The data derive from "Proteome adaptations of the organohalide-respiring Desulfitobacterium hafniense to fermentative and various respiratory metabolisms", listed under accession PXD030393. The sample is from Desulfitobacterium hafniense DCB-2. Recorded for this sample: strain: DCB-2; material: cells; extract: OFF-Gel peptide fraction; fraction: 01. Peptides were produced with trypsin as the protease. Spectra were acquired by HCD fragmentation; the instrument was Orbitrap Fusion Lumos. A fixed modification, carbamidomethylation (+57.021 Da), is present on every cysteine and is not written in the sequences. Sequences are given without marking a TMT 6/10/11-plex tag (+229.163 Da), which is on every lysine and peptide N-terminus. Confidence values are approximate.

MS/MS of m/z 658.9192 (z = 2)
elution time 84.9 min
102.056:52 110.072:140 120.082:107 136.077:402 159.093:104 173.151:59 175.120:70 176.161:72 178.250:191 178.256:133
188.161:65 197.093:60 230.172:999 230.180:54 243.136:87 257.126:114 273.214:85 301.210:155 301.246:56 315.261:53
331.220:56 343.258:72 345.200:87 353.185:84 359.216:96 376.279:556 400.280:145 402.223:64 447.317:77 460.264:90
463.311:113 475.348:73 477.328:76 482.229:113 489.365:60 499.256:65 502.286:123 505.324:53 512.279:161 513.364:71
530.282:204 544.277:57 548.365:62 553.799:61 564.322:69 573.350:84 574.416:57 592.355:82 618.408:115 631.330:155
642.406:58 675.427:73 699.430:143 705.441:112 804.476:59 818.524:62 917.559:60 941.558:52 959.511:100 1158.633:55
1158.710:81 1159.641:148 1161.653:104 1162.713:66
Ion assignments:
y1 +K: 376.279
y2 +E: 505.324
y3 +I: 618.408
y5 +AD: 804.476
y6 +I: 917.559
b1 +A: 301.210
b2 +V: 400.280
b3 +I: 513.364
b5 +AD: 699.430
b7 +IE: 941.558
a1: 273.214
imm E: 102.056
whole tag: 230.172
Likeliest peptide: AVIADIEK
Confidence in the match: 0.99
Runners-up: n/a
Mods: only the fixed ones | Formula: C54[13C]8H107N11[15N]2O17 | Calculated monoisotopic mass: 1315.8117 Da | Mass error: +9.2 ppm | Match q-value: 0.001 | Species: Desulfitobacterium hafniense | Observed mass: 1315.824 Da | Order not fixed by the main ion series: A4-D5